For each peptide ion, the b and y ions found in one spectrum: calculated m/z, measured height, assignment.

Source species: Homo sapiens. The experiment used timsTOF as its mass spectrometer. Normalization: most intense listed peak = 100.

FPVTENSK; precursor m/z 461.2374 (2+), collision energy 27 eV
> 775.3621	11 b7
> 774.3992	31 y7
> 688.3301	10 b6
> 677.3464	18 y6
> 578.2780	100 y5
> 574.2872	8 b5
> 477.2303	12 y4
> 445.2445	9 b4
> 348.1877	5 y3
> 344.1969	12 b3
> 245.1284	14 b2
> 234.1448	6 y2

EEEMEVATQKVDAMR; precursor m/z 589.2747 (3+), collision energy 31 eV
> 948.4931	22 y8
> 847.4454	9 y7
> 695.3138	14 b12^2
> 689.8445	100 y12^2
> 624.3243	34 y11^2
> 588.2661	21 b10^2
> 474.7502	32 y8^2
> 388.1350	14 b3

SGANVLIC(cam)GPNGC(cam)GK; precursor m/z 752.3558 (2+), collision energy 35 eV
> 1300.5773	11 b13
> 1288.6136	17 y12
> 1174.5707	23 y11
> 1140.5466	24 b12
> 1075.5023	65 y10
> 969.4822	20 b10
> 962.4183	27 y9
> 872.4294	20 b9
> 849.3342	70 y8
> 815.4080	34 b8
> 689.3035	48 y7
> 655.3774	50 b7
> 632.2820	38 y6
> 542.2933	49 b6
> 535.2293	13 y5
> 429.2092	100 b5
> 421.1864	43 y4
> 364.1649	27 y3
> 330.1408	25 b4
> 216.0979	18 b3
> 204.1343	35 y2

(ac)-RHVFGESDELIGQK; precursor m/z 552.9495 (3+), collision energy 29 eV
> 1099.4803	33 b9
> 1018.5051	19 y9
> 970.4377	16 b8
> 889.4625	25 y8
> 802.4305	37 y7
> 768.3787	43 b6
> 687.4036	30 y6
> 661.3353	20 y12^2
> 639.3362	27 b5
> 611.8011	56 y11^2
> 606.7858	39 b10^2
> 582.3147	25 b4
> 558.3610	56 y5
> 550.2438	100 b9^2
> 485.7225	41 b8^2
> 445.2769	23 y4
> 445.2349	29 y8^2
> 435.2463	41 b3
> 384.6930	61 b6^2
> 336.1779	32 b2
> 332.1928	32 y3